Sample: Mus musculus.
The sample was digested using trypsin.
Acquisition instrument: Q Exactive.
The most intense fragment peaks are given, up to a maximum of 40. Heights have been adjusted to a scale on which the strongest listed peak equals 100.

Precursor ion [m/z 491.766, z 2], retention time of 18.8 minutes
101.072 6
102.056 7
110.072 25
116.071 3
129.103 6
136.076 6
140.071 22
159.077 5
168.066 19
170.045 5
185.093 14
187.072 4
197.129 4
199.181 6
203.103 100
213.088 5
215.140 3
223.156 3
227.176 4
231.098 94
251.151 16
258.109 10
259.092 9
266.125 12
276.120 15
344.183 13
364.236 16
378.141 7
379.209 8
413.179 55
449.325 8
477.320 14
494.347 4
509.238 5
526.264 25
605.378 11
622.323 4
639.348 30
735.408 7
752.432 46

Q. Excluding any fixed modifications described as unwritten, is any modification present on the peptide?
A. No, nothing to report.

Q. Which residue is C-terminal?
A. Residue: glutamate (E).

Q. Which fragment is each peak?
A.
y2: 276.120
y3: 413.179
y4: 526.264
y5: 639.348
y6: 752.432
b2: 231.098
b3: 344.183
y2-H2O: 258.109
y2-NH3: 259.092
y4-NH3: 509.238
y5-NH3: 622.323
y6-NH3: 735.408
b2-H2O: 213.088
a2: 203.103
IL-CO internal: 199.181
LH-CO internal: 223.156
IL internal: 227.176
LH internal: 251.151
HQ internal: 266.125
LLH internal: 364.236
LHQ internal: 379.209
ILLH internal: 477.320
imm. Q: 101.072
imm. E: 102.056
imm. H: 110.072

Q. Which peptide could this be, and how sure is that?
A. TEILLHQE (confidence 99%)

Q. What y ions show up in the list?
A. y2, y3, y4, y5 and y6.

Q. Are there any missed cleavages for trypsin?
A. No missed cleavages.

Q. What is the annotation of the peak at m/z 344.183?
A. The signal at m/z 344.183 corresponds to b3, namely the first 3 residues (TEI), charge 1+.

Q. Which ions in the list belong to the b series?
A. b2 and b3.